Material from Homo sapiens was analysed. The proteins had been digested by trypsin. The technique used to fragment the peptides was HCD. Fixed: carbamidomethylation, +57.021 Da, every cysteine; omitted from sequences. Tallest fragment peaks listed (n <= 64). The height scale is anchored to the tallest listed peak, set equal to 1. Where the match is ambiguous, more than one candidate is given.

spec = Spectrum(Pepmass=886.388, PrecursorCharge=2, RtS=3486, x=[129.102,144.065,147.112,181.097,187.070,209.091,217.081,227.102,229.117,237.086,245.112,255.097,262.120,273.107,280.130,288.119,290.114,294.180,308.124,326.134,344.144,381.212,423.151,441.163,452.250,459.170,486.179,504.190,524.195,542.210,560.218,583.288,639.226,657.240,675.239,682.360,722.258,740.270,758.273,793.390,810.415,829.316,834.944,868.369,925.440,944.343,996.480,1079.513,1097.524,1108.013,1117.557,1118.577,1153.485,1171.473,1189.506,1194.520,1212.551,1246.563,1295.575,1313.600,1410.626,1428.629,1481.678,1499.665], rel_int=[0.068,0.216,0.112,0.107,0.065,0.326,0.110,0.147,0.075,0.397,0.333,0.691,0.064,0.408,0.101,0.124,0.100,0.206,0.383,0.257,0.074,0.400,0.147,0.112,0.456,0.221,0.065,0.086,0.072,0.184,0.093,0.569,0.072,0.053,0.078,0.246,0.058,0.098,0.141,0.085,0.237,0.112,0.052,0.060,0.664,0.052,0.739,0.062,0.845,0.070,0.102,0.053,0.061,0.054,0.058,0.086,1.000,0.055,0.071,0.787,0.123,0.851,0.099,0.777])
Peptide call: [Acetyl]-ETADTDTADQVMASFK (confidence 99%)
Modifications: acetylation on the N-terminus
Calculated monoisotopic mass: 1770.7618 Da
Matched intensity: 79%
Marked peaks:
ion	m/z
y1	147.112
y2	294.180
y3	381.212
y4	452.250
y5	583.288
y6	682.360
y7	810.415
y8	925.440
y9	996.480
y10	1097.524
y11	1212.551
y12	1313.600
y13	1428.629
y14	1499.665
b2	273.107
b3	344.144
b4	459.170
b5	560.218
b6	675.239
y1-H2O	129.102
y7-NH3	793.390
y10-H2O	1079.513
y13-H2O	1410.626
b2-H2O	255.097
b3-H2O	326.134
b4-H2O	441.163
b5-H2O	542.210
b6-H2O	657.240
b8-H2O	829.316
b9-H2O	944.343
b11-H2O	1171.473
a1	144.065
a2	245.112
int. AD	187.070
int. DT	217.081
int. TAD	288.119
int. MAS	290.114